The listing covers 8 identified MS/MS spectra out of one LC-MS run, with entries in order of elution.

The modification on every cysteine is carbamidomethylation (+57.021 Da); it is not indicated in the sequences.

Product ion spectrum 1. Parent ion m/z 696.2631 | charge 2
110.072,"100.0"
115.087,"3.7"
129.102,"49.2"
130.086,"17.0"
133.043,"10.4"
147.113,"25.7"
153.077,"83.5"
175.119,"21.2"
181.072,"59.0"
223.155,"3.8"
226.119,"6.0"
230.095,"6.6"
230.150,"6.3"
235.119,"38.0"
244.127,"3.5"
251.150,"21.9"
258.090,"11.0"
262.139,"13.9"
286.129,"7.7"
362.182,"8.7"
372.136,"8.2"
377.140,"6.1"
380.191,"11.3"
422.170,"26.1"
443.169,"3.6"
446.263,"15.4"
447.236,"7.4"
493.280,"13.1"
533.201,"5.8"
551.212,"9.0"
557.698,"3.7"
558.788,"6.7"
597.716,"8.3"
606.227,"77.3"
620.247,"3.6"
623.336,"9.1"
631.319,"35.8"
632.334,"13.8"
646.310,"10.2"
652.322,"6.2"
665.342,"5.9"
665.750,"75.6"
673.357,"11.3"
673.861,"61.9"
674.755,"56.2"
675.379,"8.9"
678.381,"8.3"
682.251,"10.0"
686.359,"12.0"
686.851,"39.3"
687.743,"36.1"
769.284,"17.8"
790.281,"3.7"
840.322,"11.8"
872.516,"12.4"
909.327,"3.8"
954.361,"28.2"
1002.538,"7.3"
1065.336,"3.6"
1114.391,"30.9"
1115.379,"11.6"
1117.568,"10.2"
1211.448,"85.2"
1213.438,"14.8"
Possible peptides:
* [+43.0058]-HPCNASMECDK 0.99
Modified residues: carbamylation on the N-terminus
Chemical formula: C52H82N18O21S3
Theoretical neutral mass: 1390.5064 Da
Taxon: Homo sapiens
Peak annotations: immonium H = 110.072, y1-H2O+ = 129.102, y1-NH3+ = 130.086, immonium C(cam) = 133.043, y1+ = 147.113, a1+ = 153.077, b1+ = 181.072, int PC-CO = 230.095, y2-H2O+ = 244.127, int PC = 258.090, y2+ = 262.139, int PCN = 372.136, y3+ = 422.170, int PCNA = 443.169, y4-H2O+ = 533.201, y4+ = 551.212, y9++ = 557.698, y10-NH3++ = 597.716, y10++ = 606.227, y5+ = 682.251, parent-NH3++ = 687.743, y6+ = 769.284, y7+ = 840.322, y8+ = 954.361, y9+ = 1114.391, y10+ = 1211.448

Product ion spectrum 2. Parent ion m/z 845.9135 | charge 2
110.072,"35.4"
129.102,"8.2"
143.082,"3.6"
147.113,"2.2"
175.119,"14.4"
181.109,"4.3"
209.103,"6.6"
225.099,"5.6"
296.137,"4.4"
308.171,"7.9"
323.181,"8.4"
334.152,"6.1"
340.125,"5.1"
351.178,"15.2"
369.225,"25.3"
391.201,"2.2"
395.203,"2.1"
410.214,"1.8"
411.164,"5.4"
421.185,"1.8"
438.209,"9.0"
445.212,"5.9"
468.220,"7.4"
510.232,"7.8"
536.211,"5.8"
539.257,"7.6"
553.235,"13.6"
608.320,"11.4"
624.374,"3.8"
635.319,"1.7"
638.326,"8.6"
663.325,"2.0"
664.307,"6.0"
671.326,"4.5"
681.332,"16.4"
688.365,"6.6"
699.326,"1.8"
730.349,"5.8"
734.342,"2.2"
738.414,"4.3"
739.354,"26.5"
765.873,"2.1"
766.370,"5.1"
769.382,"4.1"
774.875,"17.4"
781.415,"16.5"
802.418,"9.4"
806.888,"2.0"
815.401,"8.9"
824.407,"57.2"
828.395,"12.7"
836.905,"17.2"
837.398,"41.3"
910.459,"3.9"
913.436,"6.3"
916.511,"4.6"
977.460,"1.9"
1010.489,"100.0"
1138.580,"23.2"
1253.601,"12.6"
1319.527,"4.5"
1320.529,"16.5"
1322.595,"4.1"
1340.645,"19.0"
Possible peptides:
* [+43.0058]-VAHSDKPGSTSTASFR 0.99
Modified residues: carbamylation on the N-terminus
Chemical formula: C70H111N23O26
Theoretical neutral mass: 1689.8071 Da
Taxon: Homo sapiens
Peak annotations: immonium H = 110.072, b1+ = 143.082, y1+ = 175.119, int AH-CO = 181.109, int AH = 209.103, int HS = 225.099, int AHS = 296.137, a3+ = 323.181, int HSD = 340.125, b3+ = 351.178, a4+ = 410.214, int AHSD = 411.164, b4+ = 438.209, int HSDK = 468.220, b5+ = 553.235, b6-H2O+ = 663.325, b6-NH3+ = 664.307, b6+ = 681.332, y14-H2O++ = 730.349, y14++ = 739.354, y15-H2O++ = 765.873, y7+ = 769.382, y15++ = 774.875, parent-H2O++ = 836.905, parent-NH3++ = 837.398, y9+ = 913.436, y10+ = 1010.489, y11+ = 1138.580, y12+ = 1253.601, y13+ = 1340.645

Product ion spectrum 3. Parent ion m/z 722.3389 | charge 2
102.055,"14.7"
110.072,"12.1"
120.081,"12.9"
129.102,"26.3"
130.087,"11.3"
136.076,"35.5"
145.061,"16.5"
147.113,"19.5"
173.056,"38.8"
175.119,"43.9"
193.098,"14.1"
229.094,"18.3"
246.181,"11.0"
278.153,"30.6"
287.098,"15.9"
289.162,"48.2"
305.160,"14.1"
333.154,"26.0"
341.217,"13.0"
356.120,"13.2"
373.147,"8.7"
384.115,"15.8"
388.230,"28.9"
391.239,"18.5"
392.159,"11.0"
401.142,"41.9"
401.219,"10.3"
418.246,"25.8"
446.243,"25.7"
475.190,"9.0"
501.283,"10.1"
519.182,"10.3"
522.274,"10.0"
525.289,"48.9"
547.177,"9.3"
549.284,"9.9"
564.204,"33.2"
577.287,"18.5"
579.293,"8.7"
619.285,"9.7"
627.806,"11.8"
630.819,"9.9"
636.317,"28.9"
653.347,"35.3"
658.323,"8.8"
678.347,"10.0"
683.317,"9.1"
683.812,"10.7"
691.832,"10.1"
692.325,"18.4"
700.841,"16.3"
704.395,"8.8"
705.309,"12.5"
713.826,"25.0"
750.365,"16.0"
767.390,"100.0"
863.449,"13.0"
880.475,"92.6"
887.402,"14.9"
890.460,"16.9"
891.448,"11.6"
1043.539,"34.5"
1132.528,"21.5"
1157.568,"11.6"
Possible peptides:
* [+43.0058]-ENNYLNQHVNR 0.99
Modified residues: carbamylation on the N-terminus
Chemical formula: C59H90N22O21
Theoretical neutral mass: 1442.6651 Da
Taxon: Homo sapiens
Peak annotations: immonium E = 102.055, immonium H = 110.072, immonium Y = 136.076, a1+ = 145.061, b1+ = 173.056, y1+ = 175.119, int NN = 229.094, b2+ = 287.098, y2+ = 289.162, a3+ = 373.147, b3-NH3+ = 384.115, y3+ = 388.230, int NNY = 392.159, b3+ = 401.142, y8++ = 522.274, y4+ = 525.289, b4-NH3+ = 547.177, b4+ = 564.204, y9++ = 579.293, y10-NH3++ = 627.806, y10++ = 636.317, y5+ = 653.347, parent-NH3++ = 713.826, y6-NH3+ = 750.365, y6+ = 767.390, y7-NH3+ = 863.449, y7+ = 880.475, y8+ = 1043.539

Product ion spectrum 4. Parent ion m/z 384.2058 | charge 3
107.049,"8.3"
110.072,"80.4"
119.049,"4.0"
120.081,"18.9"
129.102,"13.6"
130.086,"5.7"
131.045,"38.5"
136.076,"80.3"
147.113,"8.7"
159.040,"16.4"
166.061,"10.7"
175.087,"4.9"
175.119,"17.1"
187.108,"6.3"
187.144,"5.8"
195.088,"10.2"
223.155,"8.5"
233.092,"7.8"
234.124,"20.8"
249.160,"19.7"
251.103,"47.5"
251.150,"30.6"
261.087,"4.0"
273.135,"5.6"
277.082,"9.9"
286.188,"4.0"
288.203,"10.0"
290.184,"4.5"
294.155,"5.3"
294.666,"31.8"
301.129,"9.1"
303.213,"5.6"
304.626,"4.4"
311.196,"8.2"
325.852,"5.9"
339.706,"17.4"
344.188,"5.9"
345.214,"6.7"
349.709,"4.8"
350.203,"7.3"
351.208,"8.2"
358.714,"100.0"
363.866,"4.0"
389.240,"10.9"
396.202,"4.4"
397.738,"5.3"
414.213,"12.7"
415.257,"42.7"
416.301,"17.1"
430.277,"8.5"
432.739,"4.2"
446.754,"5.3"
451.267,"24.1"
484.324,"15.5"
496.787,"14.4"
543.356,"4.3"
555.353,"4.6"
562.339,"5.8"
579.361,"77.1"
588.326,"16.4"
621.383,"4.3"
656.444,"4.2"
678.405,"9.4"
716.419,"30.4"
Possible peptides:
* [+43.0058]-DYLHYIRK 0.99
Modified residues: carbamylation on the N-terminus
Chemical formula: C53H79N15O14
Theoretical neutral mass: 1149.5931 Da
Taxon: Homo sapiens
Peak annotations: immonium H = 110.072, y1-H2O+ = 129.102, y1-NH3+ = 130.086, a1+ = 131.045, immonium Y = 136.076, y1+ = 147.113, b1+ = 159.040, int LH-CO = 223.155, int LH = 251.150, int HY-CO = 273.135, y2-NH3+ = 286.188, y4++ = 290.184, int HY = 301.129, y2+ = 303.213, y5-NH3++ = 350.203, y5++ = 358.714, int YLH = 414.213, y6++ = 415.257, y3+ = 416.301, y7++ = 496.787, y4-NH3+ = 562.339, y4+ = 579.361, y5+ = 716.419

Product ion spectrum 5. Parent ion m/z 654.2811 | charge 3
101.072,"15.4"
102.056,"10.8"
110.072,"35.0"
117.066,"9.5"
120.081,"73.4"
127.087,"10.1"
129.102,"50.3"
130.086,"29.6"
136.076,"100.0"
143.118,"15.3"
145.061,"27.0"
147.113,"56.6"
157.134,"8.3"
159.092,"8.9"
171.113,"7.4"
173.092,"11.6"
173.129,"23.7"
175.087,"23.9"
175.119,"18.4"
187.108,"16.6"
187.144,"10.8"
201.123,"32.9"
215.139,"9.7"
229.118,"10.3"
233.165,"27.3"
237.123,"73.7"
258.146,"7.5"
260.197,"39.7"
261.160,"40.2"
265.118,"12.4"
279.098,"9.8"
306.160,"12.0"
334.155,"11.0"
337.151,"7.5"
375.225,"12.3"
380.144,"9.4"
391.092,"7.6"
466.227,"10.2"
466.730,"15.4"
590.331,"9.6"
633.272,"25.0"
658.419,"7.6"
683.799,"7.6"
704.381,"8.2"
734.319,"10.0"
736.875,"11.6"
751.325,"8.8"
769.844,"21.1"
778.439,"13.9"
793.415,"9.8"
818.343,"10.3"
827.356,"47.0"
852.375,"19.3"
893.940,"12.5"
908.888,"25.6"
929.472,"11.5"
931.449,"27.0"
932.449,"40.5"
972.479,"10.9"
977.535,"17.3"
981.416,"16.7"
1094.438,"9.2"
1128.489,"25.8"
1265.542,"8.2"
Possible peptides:
* [+43.0058]-TYDATTHFETTCDDIK 0.99
Modified residues: carbamylation on the N-terminus
Chemical formula: C82H121N21O33S
Theoretical neutral mass: 1959.8156 Da
Taxon: Homo sapiens
Peak annotations: immonium E = 102.056, immonium H = 110.072, a1+ = 117.066, immonium F = 120.081, y1-H2O+ = 129.102, y1-NH3+ = 130.086, immonium Y = 136.076, b1+ = 145.061, y1+ = 147.113, int AT = 173.092, int DI-CO = 201.123, int DI = 229.118, y2+ = 260.197, int YD = 279.098, y3+ = 375.225, int CDD = 391.092, y10++ = 633.272, y11++ = 683.799, y12++ = 734.319, y6+ = 751.325, y13++ = 769.844, y14-H2O++ = 818.343, y14++ = 827.356, y7+ = 852.375, y15++ = 908.888, y8+ = 981.416, y9+ = 1128.489, y10+ = 1265.542

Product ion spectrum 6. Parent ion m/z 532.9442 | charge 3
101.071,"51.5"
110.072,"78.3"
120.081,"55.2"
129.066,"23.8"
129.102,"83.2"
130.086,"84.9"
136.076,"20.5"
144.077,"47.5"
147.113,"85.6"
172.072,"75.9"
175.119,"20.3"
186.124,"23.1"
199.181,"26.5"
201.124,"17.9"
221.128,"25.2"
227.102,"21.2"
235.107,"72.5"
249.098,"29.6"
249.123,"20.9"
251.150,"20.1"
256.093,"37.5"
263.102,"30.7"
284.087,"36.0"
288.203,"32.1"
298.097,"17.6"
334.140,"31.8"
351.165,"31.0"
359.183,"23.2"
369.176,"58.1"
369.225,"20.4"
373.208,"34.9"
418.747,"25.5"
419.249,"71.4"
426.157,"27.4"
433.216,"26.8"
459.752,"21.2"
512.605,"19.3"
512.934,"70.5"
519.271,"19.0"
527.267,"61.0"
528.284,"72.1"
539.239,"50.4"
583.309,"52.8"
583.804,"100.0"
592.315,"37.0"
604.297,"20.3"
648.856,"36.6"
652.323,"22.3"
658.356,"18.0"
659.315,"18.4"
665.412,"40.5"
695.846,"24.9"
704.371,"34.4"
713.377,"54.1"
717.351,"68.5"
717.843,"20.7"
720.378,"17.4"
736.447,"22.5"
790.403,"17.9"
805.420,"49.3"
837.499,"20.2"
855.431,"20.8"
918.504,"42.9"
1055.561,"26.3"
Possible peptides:
* [+43.0058]-QEIQHLFREPEK 0.99
Modified residues: carbamylation on the N-terminus
Chemical formula: C70H109N21O22
Theoretical neutral mass: 1595.8056 Da
Taxon: Homo sapiens
Peak annotations: immonium Q = 101.071, immonium H = 110.072, immonium F = 120.081, y1-H2O+ = 129.102, y1-NH3+ = 130.086, a1+ = 144.077, y1+ = 147.113, b1+ = 172.072, int EP = 227.102, int HL = 251.150, b2-NH3+ = 284.087, y3+ = 373.208, int FRE = 433.216, y7++ = 459.752, parent-NH3+++ = 527.267, y8++ = 528.284, y9-H2O++ = 583.309, y9-NH3++ = 583.804, y9++ = 592.315, b9-NH3++ = 604.297, y10++ = 648.856, y5+ = 658.356, y11-H2O++ = 704.371, y11++ = 713.377, y6+ = 805.420, y7+ = 918.504, y8+ = 1055.561

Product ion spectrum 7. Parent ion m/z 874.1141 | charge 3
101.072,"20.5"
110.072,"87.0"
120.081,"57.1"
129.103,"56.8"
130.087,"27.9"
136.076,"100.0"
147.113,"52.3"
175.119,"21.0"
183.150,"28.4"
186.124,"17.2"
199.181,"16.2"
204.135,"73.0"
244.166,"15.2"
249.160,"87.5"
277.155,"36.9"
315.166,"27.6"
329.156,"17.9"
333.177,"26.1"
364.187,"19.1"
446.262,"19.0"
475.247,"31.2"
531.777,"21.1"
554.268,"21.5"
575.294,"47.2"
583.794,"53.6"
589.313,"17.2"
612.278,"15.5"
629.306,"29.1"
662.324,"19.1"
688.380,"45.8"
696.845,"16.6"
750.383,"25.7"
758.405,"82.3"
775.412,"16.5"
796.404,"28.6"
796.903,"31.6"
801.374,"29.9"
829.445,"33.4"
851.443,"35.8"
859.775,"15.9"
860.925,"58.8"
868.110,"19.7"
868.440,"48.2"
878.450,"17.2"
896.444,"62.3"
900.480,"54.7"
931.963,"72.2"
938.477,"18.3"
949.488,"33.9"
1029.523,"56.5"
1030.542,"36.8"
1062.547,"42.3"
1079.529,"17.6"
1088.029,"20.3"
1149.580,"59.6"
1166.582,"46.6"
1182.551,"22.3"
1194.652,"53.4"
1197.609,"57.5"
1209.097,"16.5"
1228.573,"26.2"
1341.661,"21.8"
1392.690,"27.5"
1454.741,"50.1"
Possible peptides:
* [+43.0058]-ERPQPVQAFSSALHEAAPSQLEGK 0.99
Modified residues: carbamylation on the N-terminus
Chemical formula: C113H178N34O38
Theoretical neutral mass: 2619.3041 Da
Taxon: Homo sapiens
Peak annotations: immonium Q = 101.072, immonium H = 110.072, immonium F = 120.081, y1-H2O+ = 129.103, y1-NH3+ = 130.087, y1+ = 147.113, y2-H2O+ = 186.124, y2+ = 204.135, y3-H2O+ = 315.166, b2+ = 329.156, y3+ = 333.177, y4+ = 446.262, b8++ = 475.247, b4+ = 554.268, y11++ = 583.794, b12-H2O++ = 662.324, b6+ = 750.383, y7+ = 758.405, b14++ = 796.404, b14++ isotope = 796.903, y8+ = 829.445, b15++ = 860.925, parent-H2O+++ = 868.110, parent-NH3+++ = 868.440, b7+ = 878.450, b16++ = 896.444, y9+ = 900.480, b17++ = 931.963, b8+ = 949.488, y10+ = 1029.523, b9-NH3+ = 1079.529, b20++ = 1088.029, y11+ = 1166.582, b22++ = 1209.097, b12+ = 1341.661, b13+ = 1454.741

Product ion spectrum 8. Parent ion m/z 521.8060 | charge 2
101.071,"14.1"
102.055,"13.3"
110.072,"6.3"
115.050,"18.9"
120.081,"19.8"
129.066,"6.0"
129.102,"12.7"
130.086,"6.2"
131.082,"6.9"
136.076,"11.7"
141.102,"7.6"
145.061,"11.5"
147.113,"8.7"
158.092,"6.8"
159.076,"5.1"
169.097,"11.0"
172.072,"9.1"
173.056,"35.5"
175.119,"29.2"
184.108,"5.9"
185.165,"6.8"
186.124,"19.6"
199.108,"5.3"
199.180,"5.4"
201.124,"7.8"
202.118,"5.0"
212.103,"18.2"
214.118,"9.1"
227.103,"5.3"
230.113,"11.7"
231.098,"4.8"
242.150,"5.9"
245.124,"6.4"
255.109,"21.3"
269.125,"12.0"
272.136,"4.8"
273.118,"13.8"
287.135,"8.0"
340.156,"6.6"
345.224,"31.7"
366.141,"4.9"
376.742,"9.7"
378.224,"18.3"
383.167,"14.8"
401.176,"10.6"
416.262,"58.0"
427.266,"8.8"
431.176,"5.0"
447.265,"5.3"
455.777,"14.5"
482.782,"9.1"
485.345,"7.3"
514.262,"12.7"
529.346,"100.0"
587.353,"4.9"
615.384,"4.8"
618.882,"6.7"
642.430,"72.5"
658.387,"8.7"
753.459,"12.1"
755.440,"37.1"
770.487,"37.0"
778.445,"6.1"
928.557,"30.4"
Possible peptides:
* [+43.0058]-AGTQLLAGLR 0.99
Modified residues: carbamylation on the N-terminus
Chemical formula: C44H79N15O14
Theoretical neutral mass: 1041.5931 Da
Taxon: Homo sapiens
Peak annotations: immonium Q = 101.071, b1+ = 115.050, int AG = 129.066, int GT-CO = 131.082, y1-NH3+ = 158.092, int GT = 159.076, b2+ = 172.072, y1+ = 175.119, int TQ-CO = 202.118, int TQ-H2O = 212.103, int TQ = 230.113, int QL = 242.150, a3+ = 245.124, b3-H2O+ = 255.109, int GTQ-H2O = 269.125, b3+ = 273.118, int GTQ = 287.135, y3+ = 345.224, b4-H2O+ = 383.167, b4+ = 401.176, y4+ = 416.262, y8-H2O++ = 427.266, y9-H2O++ = 455.777, b5+ = 514.262, y5+ = 529.346, y6+ = 642.430, y7-NH3+ = 753.459, y7+ = 770.487, y9+ = 928.557

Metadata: Sample species: Homo sapiens. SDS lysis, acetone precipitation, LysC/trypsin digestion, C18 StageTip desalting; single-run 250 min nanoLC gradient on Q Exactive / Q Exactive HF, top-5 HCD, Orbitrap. Conditions of this sample: material: cell line; strain: SNU119. The proteins underwent trypsin digestion. Fragmentation: HCD.